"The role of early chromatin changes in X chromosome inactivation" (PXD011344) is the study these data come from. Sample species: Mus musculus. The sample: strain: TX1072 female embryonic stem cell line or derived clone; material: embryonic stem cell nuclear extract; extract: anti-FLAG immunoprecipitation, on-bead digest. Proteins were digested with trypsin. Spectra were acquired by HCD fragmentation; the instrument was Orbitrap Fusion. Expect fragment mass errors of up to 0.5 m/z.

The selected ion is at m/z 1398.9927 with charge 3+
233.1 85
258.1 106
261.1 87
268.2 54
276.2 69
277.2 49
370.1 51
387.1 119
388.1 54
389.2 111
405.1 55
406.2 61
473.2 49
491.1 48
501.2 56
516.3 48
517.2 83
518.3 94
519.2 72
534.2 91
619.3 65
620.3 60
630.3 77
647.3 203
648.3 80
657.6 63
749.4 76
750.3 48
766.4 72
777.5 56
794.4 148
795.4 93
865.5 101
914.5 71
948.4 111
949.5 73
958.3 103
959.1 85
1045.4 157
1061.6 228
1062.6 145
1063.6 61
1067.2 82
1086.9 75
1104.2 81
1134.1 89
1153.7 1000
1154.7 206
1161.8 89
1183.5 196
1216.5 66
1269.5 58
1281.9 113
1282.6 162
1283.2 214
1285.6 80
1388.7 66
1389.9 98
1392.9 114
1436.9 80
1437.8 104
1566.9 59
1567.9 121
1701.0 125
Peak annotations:
749.4 y6
1437.8 y26^2
1567.9 y28^2
1183.5 y32^3
261.1 b2
389.2 b3
518.3 b4
647.3 b5
794.4 b6
948.4 b8
1061.6 b9
1153.7 y20-H2O^2
501.2 b4-NH3
630.3 b5-NH3
233.1 a2
619.3 a5
766.4 a6
1283.2 y23^2 or b23-H2O^2
1392.9 precursor-H2O^3
648.3 b5 13C
750.3 y6 13C
795.4 b6 13C
949.5 b8 13C
1062.6 b9 13C
Best hit: LFQEEFPGIPYPPDAAVECHRGECQSEGVLFFQGNRK 90%
PTMs: none; Chemical formula: C188H276N50O56S2; Calculated monoisotopic mass: 4193.9728 Da; Intensity explained: 52%; Measured neutral mass: 4193.956 Da; Order not fixed by the main ion series: L1-F2, P7-G8, P10-Y11, P12-F31, F32-K37